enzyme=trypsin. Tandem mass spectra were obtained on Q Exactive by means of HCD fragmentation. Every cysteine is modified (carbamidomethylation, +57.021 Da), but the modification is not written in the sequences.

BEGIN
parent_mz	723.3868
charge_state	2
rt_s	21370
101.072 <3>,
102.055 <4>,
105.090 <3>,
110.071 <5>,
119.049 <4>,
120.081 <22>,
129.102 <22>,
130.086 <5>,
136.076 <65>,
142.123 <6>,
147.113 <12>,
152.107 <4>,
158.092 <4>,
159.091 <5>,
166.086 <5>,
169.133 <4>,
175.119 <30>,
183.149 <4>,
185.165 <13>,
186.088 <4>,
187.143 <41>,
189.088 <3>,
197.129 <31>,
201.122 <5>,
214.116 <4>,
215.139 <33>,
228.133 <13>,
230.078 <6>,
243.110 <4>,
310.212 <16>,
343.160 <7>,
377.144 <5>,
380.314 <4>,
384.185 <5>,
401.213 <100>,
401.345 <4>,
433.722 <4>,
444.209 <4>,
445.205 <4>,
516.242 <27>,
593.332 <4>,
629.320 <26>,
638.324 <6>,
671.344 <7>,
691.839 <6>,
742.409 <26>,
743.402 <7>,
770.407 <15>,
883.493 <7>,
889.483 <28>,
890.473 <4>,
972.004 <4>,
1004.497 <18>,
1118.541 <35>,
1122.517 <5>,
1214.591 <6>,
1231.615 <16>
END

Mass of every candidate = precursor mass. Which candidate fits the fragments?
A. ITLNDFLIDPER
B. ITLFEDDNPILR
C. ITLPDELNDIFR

A, peptide ITLNDFLIDPER. How many b and y ions match? 10 for A, 4 for B and 4 for C.

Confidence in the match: 99%
Explained peaks: 102.055 immonium E, 120.081 immonium F, 158.092 y(1)-NH3, 175.119 y(1), 187.143 a(2), 197.129 b(2)-H2O, 215.139 b(2), 228.133 internal LN, 230.078 internal ND, 310.212 b(3)-H2O, 343.160 internal LND, 377.144 internal NDF, 384.185 y(3)-NH3, 401.213 y(3), 444.209 internal TLND, 516.242 y(4), 629.320 y(5), 742.409 y(6), 889.483 y(7), 1004.497 y(8), 1118.541 y(9), 1214.591 y(10)-NH3, 1231.615 y(10)